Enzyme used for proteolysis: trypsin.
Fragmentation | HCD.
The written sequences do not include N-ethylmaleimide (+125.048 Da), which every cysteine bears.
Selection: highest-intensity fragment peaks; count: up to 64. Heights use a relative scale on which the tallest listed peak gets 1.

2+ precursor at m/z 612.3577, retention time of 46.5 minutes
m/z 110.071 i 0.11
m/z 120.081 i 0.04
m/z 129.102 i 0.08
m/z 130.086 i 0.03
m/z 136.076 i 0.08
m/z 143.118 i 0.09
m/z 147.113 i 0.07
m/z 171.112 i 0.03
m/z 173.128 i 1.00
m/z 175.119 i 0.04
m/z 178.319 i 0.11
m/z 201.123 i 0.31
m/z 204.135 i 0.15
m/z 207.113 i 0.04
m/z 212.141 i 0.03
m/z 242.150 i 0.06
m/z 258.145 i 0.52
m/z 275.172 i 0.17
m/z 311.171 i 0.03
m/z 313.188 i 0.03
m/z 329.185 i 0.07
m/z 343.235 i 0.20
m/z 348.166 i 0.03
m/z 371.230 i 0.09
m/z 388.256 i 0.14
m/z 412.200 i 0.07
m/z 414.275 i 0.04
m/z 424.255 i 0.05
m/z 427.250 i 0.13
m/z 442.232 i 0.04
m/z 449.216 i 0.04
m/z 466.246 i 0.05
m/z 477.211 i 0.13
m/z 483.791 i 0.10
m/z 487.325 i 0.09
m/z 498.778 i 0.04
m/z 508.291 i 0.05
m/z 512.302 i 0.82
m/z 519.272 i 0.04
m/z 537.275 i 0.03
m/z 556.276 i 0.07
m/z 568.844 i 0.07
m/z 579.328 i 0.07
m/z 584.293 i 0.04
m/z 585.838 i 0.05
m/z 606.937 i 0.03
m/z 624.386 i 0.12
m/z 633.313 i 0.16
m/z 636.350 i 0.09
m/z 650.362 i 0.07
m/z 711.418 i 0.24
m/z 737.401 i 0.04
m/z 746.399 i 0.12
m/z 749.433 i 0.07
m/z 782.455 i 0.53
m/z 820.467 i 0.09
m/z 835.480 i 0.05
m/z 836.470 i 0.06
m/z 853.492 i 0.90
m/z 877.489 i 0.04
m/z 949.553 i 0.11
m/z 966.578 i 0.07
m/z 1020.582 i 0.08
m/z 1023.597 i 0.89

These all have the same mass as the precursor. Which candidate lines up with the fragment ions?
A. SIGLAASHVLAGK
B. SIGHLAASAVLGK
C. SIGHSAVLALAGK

The answer is A. Number of matched b and y ions: 22 for A, 15 for B and 14 for C.

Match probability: 0.99
Assignments:
- imm H, 110.071
- y1-H2O, 129.102
- y1-NH3, 130.086
- internal-IG-CO, 143.118
- y1, 147.113
- internal-IG, 171.112
- a2, 173.128
- b2, 201.123
- y2, 204.135
- internal-GLA, 242.150
- b3, 258.145
- y3, 275.172
- internal-GLAA, 313.188
- a4, 343.235
- b4, 371.230
- y4, 388.256
- b5-H2O, 424.255
- y9²⁺, 427.250
- y10²⁺, 483.791
- y5, 487.325
- y11²⁺, 512.302
- y12²⁺, 568.844
- y6, 624.386
- y7, 711.418
- b8, 737.401
- y8, 782.455
- y9-H2O, 835.480
- b9, 836.470
- y9, 853.492
- b10, 949.553
- y10, 966.578
- b11, 1020.582
- y11, 1023.597